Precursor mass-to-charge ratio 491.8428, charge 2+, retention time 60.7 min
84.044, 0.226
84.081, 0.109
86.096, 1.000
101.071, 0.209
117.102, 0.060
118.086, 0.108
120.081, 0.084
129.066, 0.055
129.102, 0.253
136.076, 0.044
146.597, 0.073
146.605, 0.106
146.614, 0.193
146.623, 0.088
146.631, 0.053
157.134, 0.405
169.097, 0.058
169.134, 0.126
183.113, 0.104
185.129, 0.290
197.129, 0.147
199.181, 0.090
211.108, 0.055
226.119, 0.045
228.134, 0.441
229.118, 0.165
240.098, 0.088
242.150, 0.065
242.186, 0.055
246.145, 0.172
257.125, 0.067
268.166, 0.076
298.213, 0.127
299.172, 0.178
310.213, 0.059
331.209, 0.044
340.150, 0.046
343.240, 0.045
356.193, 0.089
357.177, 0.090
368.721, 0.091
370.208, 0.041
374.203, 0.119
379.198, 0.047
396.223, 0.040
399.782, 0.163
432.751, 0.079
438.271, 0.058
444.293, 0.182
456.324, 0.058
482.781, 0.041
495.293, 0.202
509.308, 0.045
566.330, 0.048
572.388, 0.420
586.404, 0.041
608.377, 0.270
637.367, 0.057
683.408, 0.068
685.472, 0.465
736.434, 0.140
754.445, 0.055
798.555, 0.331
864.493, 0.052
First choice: ALLLKIRGV
Chance of being right: 99%
Other candidates: nothing close
Elemental formula: C46H87N13O10
Share of listed intensity explained: 43%
Cleavages seen: 7 of 8
Source protein: Cytoplasmic dynein 2 light intermediate chain 1 (DYNC2LI1, Q8TCX1)
Position in protein: 225-233
Organism: Homo sapiens
Residues whose order the peaks leave open: R7-G8
Labelled peaks:
84.044, 0.226 "n/a"
84.081, 0.109 "imm K-NH3"
86.096, 1.000 "imm L/I"
101.071, 0.209 "n/a"
117.102, 0.060 "n/a"
118.086, 0.108 "y1"
120.081, 0.084 "n/a"
129.066, 0.055 "n/a"
129.102, 0.253 "n/a"
136.076, 0.044 "n/a"
146.597, 0.073 "n/a"
146.605, 0.106 "n/a"
146.614, 0.193 "n/a"
146.623, 0.088 "n/a"
146.631, 0.053 "n/a"
157.134, 0.405 "a2"
169.097, 0.058 "n/a"
169.134, 0.126 "n/a"
183.113, 0.104 "n/a"
185.129, 0.290 "b2"
197.129, 0.147 "n/a"
199.181, 0.090 "n/a"
211.108, 0.055 "n/a"
226.119, 0.045 "n/a"
228.134, 0.441 "n/a"
229.118, 0.165 "n/a"
240.098, 0.088 "n/a"
242.150, 0.065 "n/a"
242.186, 0.055 "int. LK"
246.145, 0.172 "n/a"
257.125, 0.067 "n/a"
268.166, 0.076 "n/a"
298.213, 0.127 "b3"
299.172, 0.178 "n/a"
310.213, 0.059 "n/a"
331.209, 0.044 "y3"
340.150, 0.046 "n/a"
343.240, 0.045 "y6++"
356.193, 0.089 "n/a"
357.177, 0.090 "n/a"
368.721, 0.091 "n/a"
370.208, 0.041 "n/a"
374.203, 0.119 "n/a"
379.198, 0.047 "n/a"
396.223, 0.040 "n/a"
399.782, 0.163 "y7++"
432.751, 0.079 "n/a"
438.271, 0.058 "n/a"
444.293, 0.182 "y4"
456.324, 0.058 "y8++"
482.781, 0.041 "n/a"
495.293, 0.202 "n/a"
509.308, 0.045 "n/a"
566.330, 0.048 "n/a"
572.388, 0.420 "y5"
586.404, 0.041 "n/a"
608.377, 0.270 "n/a"
637.367, 0.057 "n/a"
683.408, 0.068 "n/a"
685.472, 0.465 "y6"
736.434, 0.140 "n/a"
754.445, 0.055 "n/a"
798.555, 0.331 "y7"
864.493, 0.052 "n/a"

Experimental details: This one is from Homo sapiens. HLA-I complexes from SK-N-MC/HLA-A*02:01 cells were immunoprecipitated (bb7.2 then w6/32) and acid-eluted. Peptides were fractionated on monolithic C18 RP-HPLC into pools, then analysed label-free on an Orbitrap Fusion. Conditions of this sample: run type: fraction series; strain: SK-N-MC expressing HLA-A*02:01; material: cells; health: Ewing sarcoma; treatment: interferon gamma; dose: 100 IU/mL; time: 24 h; extract: HLA class I peptides (bb7.2 immunoprecipitation); fraction: 5. The peptides were measured without protease digestion. MS instrument: Orbitrap Fusion | fragmentation: HCD.